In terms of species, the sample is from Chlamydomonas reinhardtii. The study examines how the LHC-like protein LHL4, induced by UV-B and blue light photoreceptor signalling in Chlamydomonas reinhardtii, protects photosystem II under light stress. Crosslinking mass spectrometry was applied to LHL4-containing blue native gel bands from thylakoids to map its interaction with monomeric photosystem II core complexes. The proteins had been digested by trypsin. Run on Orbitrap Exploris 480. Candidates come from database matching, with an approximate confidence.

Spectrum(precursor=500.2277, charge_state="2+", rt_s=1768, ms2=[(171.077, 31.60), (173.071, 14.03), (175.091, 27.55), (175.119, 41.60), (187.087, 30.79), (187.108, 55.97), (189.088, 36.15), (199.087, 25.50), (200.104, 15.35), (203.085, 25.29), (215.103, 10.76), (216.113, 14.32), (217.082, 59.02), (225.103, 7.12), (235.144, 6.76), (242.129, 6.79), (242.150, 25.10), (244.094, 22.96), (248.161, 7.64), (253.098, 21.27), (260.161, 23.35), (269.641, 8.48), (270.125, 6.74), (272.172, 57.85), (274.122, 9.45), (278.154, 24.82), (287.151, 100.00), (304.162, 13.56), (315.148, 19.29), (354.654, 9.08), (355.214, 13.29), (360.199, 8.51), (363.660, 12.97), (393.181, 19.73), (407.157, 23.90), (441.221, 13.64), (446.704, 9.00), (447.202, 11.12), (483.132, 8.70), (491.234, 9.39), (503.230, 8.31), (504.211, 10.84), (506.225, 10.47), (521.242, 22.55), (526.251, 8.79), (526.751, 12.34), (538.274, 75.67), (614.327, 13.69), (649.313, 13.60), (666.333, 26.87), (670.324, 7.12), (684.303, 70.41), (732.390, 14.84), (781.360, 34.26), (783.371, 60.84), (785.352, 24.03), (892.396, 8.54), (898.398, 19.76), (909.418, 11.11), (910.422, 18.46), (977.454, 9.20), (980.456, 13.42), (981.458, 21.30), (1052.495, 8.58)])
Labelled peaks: {"a2": 189.088, "b2": 217.082, "y2": 278.154, "y3": 393.181, "int(YQD)": 407.157, "y4-18": 503.230, "y4-17": 504.211, "int(DVYQ)": 506.225, "y4": 521.242, "y5": 684.303, "y6": 783.371, "y7": 898.398}
Possible sequences:
  TDVYQDMK (near certain)
PTMs: none; Calculated monoisotopic mass: 998.4379 Da; Mass error: +2.9 ppm; Intensity explained: 26%; Taxon: Chlamydomonas reinhardtii; Residues whose order the peaks leave open: M7-K8